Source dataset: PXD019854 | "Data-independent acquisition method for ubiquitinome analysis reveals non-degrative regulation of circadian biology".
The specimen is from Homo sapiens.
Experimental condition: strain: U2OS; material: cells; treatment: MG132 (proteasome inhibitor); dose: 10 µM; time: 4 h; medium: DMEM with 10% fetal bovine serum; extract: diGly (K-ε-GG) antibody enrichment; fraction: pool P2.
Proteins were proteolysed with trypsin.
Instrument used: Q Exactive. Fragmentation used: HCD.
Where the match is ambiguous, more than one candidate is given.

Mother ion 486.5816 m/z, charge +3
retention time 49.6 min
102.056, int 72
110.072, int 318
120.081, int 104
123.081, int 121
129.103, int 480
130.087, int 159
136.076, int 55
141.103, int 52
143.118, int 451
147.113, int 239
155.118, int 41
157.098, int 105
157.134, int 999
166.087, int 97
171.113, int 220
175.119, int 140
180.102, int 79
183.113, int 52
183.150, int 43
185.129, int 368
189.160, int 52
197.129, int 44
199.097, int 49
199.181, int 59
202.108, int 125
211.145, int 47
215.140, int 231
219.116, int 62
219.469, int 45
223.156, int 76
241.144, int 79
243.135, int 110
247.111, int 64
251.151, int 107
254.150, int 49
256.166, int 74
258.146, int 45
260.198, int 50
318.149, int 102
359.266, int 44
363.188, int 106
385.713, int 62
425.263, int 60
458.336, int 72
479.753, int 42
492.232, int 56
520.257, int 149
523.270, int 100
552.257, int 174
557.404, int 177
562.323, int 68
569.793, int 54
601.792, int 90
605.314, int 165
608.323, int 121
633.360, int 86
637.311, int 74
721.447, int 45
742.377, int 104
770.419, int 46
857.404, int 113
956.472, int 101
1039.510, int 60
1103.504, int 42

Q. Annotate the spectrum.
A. 102.06 -> imm. E, 110.07 -> imm. H, 129.10 -> y1-H2O, 130.09 -> y1-NH3, 143.12 -> AV-CO internal, 147.11 -> y1, 157.13 -> a2, 171.11 -> AV internal, 185.13 -> b2, 215.14 -> LE-CO internal, 219.12 -> VM[Oxidation]-CO internal, 223.16 -> HL-CO internal, 243.14 -> LE internal, 247.11 -> VM[Oxidation] internal, 251.15 -> HL internal, 256.17 -> b3, 258.15 -> y2-H2O, 318.15 -> AVM[Oxidation] internal, 363.19 -> y3, 492.23 -> y4, 520.26 -> y9-CH4SO^2, 552.26 -> y9^2, 569.79 -> y10-CH4SO^2, 601.79 -> y10^2, 605.31 -> y5, 637.31 -> y11^2, 742.38 -> y6, 857.40 -> y7, 956.47 -> y8, 1039.51 -> y9-CH4SO, 1103.50 -> y9

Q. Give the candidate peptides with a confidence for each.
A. ALAVM[Oxidation]VDHLESEK [99%]

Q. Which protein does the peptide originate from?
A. Cytoskeleton-associated protein 5 (CKAP5, Q14008), residues 1223 to 1235.

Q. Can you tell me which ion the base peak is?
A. m/z 157.134 is assigned as a2, that is, the first 2 residues (AL), charge 1+, minus CO.